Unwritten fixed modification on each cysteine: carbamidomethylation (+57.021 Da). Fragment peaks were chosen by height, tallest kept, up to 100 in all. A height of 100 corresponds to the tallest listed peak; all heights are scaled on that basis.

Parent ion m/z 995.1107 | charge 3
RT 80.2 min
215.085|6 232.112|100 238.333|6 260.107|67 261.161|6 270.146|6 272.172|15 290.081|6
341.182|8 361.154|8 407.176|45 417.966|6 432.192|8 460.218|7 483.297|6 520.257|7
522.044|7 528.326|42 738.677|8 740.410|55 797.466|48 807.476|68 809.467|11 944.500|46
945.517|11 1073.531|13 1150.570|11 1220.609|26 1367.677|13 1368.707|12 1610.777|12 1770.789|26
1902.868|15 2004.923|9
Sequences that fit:
1. CVFLSCIAMMCNEFFEGFPDKQPR	99%
Modified residues: only the fixed ones | Chemical formula: C131H195N33O37S5 | Share of listed intensity explained: 67% | Observed mass: 2982.310 Da | Residues whose order the peaks leave open: C1-V2, S5-M10, N12-E13, G17-F18, P19-D20, K21-Q22, P23-R24
Assigned peaks:
  232.112 a2
  260.107 b2
  740.410 y6
  944.500 y8
  407.176 b3
  528.326 y4
  1770.789 y14
  1220.609 y10
  272.172 y2
  1367.677 y11
  1073.531 y9
  1610.777 y13
  361.154 internal-LSC
  432.192 internal-SCIA
  341.182 internal-PDK
  520.257 b4
  261.161 internal-FL

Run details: In terms of species, the sample is from Homo sapiens. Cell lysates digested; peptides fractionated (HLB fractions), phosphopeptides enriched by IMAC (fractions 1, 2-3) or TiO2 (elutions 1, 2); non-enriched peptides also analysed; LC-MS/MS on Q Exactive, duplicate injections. Sample details: material: cultured colon cancer cells; method: Q Exactive LC-MS/MS. Precursor fragmentation: HCD.